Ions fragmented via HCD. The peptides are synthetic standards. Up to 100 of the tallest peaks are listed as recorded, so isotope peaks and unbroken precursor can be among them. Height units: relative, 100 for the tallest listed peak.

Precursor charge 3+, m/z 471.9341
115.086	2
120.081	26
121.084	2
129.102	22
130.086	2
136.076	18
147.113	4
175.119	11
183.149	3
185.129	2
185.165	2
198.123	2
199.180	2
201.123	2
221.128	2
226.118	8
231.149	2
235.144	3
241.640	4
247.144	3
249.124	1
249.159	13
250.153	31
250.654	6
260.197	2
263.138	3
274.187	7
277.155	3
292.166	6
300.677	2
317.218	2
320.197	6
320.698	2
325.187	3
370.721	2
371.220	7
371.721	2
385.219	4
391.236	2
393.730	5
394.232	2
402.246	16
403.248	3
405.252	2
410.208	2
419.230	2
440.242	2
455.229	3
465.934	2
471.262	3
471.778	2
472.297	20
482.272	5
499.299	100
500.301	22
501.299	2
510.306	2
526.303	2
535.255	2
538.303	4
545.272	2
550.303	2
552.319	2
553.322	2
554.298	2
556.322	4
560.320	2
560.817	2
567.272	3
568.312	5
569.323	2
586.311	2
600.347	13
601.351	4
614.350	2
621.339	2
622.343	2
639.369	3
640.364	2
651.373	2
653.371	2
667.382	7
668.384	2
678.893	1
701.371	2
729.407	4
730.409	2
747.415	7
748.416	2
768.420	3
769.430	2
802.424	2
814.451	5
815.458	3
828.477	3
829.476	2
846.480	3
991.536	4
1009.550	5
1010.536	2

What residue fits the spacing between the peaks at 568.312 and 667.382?
The observed gap, 99.070, agrees with the residue mass of valine (V), 99.068.

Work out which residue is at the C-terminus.
Arginine [R].

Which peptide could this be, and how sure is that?
1. LYKYVFTPQVR (prob. 99%)

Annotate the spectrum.
120.081  immonium F
121.084  immonium F isotope
136.076  immonium Y
175.119  y1
198.123  internal-PQ-CO
221.128  internal-FT-CO
226.118  internal-PQ
235.144  internal-YV-CO
241.640  y4-NH3++
247.144  internal-VF
249.124  internal-FT
249.159  a2
250.153  y4++
250.654  y4++ isotope
263.138  internal-YV
274.187  y2
277.155  b2
292.166  y5-NH3++
300.677  y5++
325.187  b5-H2O++
385.219  y3-NH3
391.236  internal-KYV
402.246  y3
403.248  y3 isotope
405.252  b3
410.208  internal-YVF
455.229  internal-YKY
465.934  parent-H2O+++
482.272  y4-NH3
499.299  y4
500.301  y4 isotope
538.303  internal-KYVF
550.303  b4-H2O
554.298  internal-YKYV
560.320  y9-H2O++
560.817  y9-H2O++ isotope
568.312  b4
569.323  y9++
600.347  y5
601.351  y5 isotope
667.382  b5
668.384  b5 isotope
729.407  y6-H2O
730.409  y6-H2O isotope
747.415  y6
748.416  y6 isotope
814.451  b6
815.458  b6 isotope
828.477  y7-H2O
829.476  y7-H2O isotope
846.480  y7
991.536  y8-H2O
1009.550  y8

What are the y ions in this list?
y1, y2, y3, y4, y5, y6, y7, y8 and y9.

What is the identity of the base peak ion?
At m/z 499.299 the ion is y4, which denotes the last 4 residues (PQVR), charge 1+.